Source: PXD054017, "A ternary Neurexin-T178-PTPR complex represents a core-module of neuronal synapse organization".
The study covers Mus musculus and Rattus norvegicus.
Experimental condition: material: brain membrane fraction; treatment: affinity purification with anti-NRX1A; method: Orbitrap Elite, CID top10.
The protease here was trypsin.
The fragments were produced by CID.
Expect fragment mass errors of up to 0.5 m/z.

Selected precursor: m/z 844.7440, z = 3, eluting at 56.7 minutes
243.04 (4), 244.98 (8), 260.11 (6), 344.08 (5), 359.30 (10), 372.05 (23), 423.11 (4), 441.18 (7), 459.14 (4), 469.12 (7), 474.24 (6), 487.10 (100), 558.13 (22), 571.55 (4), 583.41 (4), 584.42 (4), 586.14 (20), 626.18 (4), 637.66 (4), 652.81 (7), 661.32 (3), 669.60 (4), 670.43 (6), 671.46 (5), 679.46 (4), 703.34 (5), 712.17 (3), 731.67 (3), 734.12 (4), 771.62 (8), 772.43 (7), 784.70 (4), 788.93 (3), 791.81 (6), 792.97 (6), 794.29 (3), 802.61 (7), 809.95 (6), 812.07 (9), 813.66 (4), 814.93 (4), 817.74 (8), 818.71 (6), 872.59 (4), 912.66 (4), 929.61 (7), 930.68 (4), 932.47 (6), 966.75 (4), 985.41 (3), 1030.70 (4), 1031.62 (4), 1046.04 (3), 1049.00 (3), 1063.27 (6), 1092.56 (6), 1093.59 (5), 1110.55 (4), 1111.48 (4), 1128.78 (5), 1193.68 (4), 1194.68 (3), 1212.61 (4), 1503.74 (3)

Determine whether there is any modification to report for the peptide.
Yes, report acetylation on the N-terminus and oxidation on M13.

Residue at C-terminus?
Residue: lysine (K).

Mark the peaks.
260.11 y2; 344.08 a3; 372.05 b3; 474.24 b8++; 583.41 y5; 661.32 y13++; 670.43 y6; 771.62 y7; 802.61 b14++; 929.61 y9; 930.68 y9 isotope; 1030.70 y10; 1110.55 b9

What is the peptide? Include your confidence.
[+42.0106]-TDIHSSYTYTGSM[+15.9949]TSATSPIILK
Reliability: confident